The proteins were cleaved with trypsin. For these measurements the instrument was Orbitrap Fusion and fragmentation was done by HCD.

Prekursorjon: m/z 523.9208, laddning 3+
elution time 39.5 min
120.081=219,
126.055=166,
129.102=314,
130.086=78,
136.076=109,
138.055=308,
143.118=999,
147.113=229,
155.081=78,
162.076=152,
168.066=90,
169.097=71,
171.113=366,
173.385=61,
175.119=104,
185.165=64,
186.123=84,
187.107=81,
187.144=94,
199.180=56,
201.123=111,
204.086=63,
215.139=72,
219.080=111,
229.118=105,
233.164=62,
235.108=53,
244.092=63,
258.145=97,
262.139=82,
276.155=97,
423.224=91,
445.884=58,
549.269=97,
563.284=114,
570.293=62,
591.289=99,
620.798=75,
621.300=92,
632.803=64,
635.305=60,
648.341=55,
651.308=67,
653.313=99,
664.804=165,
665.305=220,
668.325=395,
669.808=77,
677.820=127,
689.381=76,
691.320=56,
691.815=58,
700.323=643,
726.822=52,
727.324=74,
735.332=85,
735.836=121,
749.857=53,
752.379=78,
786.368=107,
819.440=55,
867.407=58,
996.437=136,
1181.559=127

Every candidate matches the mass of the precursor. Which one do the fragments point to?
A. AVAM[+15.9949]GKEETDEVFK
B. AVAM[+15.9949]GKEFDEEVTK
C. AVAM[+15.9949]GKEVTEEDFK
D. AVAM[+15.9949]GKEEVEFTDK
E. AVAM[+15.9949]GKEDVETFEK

Pick E, AVAM[+15.9949]GKEDVETFEK.

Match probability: 0.99
Peak annotations: {"y1": 147.113, "y2": 276.155, "y3": 423.224, "y5": 653.313, "y6": 752.379, "y7": 867.407, "y10": 1181.559, "y10++": 591.289, "y11++": 664.804, "y12++": 700.323, "y13++": 749.857, "b2": 171.113, "y1-H2O": 129.102, "y1-NH3": 130.086, "y2-H2O": 258.145, "y5-H2O": 635.305, "y11-CH4SO++": 632.803, "y12-CH4SO++": 668.325, "y12-H2O++": 691.320, "y12-NH3++": 691.815, "a2": 143.118, "internal-GK": 186.123, "internal-VE-CO": 201.123, "internal-AM[+15.9949]": 219.080, "internal-VE": 229.118, "Imm-F": 120.081, "y11++ M+1": 665.305}